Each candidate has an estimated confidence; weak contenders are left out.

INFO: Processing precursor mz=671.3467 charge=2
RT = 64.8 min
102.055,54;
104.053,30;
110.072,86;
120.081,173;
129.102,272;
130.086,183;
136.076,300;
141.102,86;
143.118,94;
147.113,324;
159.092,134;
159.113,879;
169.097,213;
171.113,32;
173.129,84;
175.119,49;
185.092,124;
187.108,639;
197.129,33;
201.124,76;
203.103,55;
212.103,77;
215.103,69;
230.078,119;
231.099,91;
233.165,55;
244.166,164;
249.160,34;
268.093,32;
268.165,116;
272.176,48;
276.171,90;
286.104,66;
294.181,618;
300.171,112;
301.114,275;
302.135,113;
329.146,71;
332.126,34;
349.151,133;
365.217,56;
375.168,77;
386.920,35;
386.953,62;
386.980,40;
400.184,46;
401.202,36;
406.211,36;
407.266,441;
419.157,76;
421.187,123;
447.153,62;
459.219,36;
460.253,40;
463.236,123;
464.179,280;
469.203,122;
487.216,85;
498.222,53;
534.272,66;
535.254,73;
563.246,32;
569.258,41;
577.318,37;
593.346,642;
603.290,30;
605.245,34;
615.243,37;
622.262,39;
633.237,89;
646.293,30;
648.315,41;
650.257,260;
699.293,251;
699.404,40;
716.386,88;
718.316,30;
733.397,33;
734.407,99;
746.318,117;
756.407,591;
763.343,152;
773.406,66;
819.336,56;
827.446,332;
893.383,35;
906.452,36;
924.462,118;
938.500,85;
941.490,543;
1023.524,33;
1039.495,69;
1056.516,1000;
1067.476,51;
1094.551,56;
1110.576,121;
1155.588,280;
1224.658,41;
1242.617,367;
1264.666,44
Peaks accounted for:
m/z 147.113: y1 +K
m/z 294.181: y2 +F
m/z 407.266: y3 +L
m/z 593.346: y4 +W
m/z 756.407: y5 +Y
m/z 827.446: y6 +A
m/z 941.490: y7 +N
m/z 1056.516: y8 +D
m/z 1155.588: y9 +V
m/z 1242.617: y10 +S
m/z 187.108: b2 +VS
m/z 401.202: b4 +VD
m/z 129.102: y1-H2O
m/z 130.086: y1-NH3
m/z 276.171: y2-H2O
m/z 924.462: y7-NH3
m/z 1039.495: y8-NH3
m/z 169.097: b2-H2O
m/z 268.165: b3-H2O
m/z 498.222: b5-NH3
m/z 569.258: b6-NH3
m/z 159.113: a2
m/z 215.103: internal VD
m/z 230.078: internal DN
m/z 272.176: internal WL-CO
m/z 300.171: internal WL
m/z 301.114: internal DNA
m/z 302.135: internal SVD
m/z 329.146: internal VDN
m/z 349.151: internal NAY
m/z 400.184: internal VDNA
m/z 421.187: internal AYW
m/z 463.236: internal YWL
m/z 464.179: internal DNAY
m/z 534.272: internal AYWL
m/z 120.081: imm(F)
m/z 136.076: imm(Y)
m/z 159.092: imm(W)
Likeliest peptide: VSVDNAYWLFK [99%]
Mods: none | Molecular formula: C65H92N14O17 | Precursor mass error: +1.8 ppm | Intensity explained: 70% | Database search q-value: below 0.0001 | From protein: Dipeptidase (FUT82_00965, A0A0B7H1H7)

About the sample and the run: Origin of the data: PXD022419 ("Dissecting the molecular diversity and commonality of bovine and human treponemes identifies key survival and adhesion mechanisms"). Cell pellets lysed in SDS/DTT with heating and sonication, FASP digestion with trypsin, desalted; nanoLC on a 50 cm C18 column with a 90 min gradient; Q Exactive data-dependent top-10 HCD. Conditions of this sample: organism: Treponema phagedenis; material: cell pellet. Digestion of the proteins employed trypsin. Data acquired on Q Exactive.